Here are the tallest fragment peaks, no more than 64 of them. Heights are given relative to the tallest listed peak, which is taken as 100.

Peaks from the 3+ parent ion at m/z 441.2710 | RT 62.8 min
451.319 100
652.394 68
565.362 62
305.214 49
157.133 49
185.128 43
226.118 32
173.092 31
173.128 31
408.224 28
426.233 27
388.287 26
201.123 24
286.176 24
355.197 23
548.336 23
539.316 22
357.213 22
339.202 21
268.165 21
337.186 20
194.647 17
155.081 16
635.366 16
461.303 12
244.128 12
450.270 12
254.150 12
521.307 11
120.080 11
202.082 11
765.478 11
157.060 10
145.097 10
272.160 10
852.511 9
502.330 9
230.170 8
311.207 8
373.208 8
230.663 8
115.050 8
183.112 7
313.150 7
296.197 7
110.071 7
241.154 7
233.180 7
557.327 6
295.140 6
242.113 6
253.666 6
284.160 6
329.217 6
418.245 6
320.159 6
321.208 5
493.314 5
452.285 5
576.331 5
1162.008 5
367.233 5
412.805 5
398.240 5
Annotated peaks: 451.319 -> y1+ +K(+304.21); 565.362 -> y2+ +N; 652.394 -> y3+ +S; 765.478 -> y4+ +L; 852.511 -> y5+ +S; 185.128 -> b2+ +LA; 286.176 -> b3+ +T; 357.213 -> b4+ +A; 557.327 -> b6+ +LS; 548.336 -> y2-NH3+; 635.366 -> y3-NH3+; 418.245 -> y5-NH3++; 268.165 -> b3-H2O+; 339.202 -> b4-H2O+; 452.285 -> b5-H2O+; 539.316 -> b6-H2O+; 157.133 -> a2+; 329.217 -> a4+; 145.097 -> internal-AT-CO; 155.081 -> internal-AT-H2O; 173.092 -> internal-AT; 173.128 -> internal-LS-CO; 183.112 -> internal-LS-H2O; 201.123 -> internal-LS; 202.082 -> internal-SN; 226.118 -> internal-ATA-H2O; 244.128 -> internal-ATA; 254.150 -> internal-ALS-H2O; 272.160 -> internal-ALS; 373.208 -> internal-TALS; 305.214 -> whole tag
Peptide: LATALSLSNK(+304.21) (very strong)
Molecular formula: C52[13C]7H105N13[15N]2O18 | Calculated mass: 1320.7938 Da | Error: -2.0 ppm | Matched intensity: 69% | From protein: Apolipoprotein B-100 (APOB, P04114) | Protein positions: 3395-3404 | Organism: Homo sapiens | Stretches of unproven order: L1-A2

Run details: The sample was sourced from Homo sapiens. Digested with trypsin. Acquisition details: instrument Orbitrap Exploris 480, fragmentation HCD.